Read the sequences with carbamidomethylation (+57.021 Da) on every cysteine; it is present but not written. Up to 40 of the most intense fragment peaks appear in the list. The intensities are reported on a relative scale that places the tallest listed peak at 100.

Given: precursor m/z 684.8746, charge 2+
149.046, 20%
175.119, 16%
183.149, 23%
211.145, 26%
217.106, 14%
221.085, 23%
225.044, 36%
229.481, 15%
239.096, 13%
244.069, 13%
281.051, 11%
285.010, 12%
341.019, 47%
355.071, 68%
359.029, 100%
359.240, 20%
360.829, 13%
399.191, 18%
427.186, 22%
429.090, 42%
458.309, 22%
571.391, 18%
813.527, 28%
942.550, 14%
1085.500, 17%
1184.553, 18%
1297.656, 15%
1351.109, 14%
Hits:
* (pyro)-QDSLEELIVAIR [firm, 99%]
Chemical formula: C60H101N15O21 | Theoretical neutral mass: 1367.7296 Da | Precursor error: +3.7 ppm | Matched intensity: 20% | Cleavages seen: 6 of 11 | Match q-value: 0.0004 | Observed mass: 1367.735 Da | Residues whose order the peaks leave open: Q1-L4, E6-L7, A10-I11
Explained peaks:
- 813.527: y7
- 458.309: y4
- 427.186: b4
- 359.240: y3
- 571.391: y5
- 175.119: y1
- 942.550: y8

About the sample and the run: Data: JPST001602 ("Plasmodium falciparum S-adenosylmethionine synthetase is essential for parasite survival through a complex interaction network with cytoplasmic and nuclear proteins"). Biotin labelling (50 µM); streptavidin bead enrichment; SP3 tryptic digestion; nanoLC on HSS-T3 C18 with a 40-min gradient; Orbitrap Exploris 480 positive-mode DDA Top10; label-free quantification in MaxQuant; three technical replicates. Sample details: organism: Plasmodium falciparum; strain: NF54; extract: streptavidin pull-down of biotinylated proteins; method: nanoLC-MS/MS Orbitrap Exploris 480 DDA positive mode. The enzyme used for digestion was trypsin. Fragmentation type: HCD.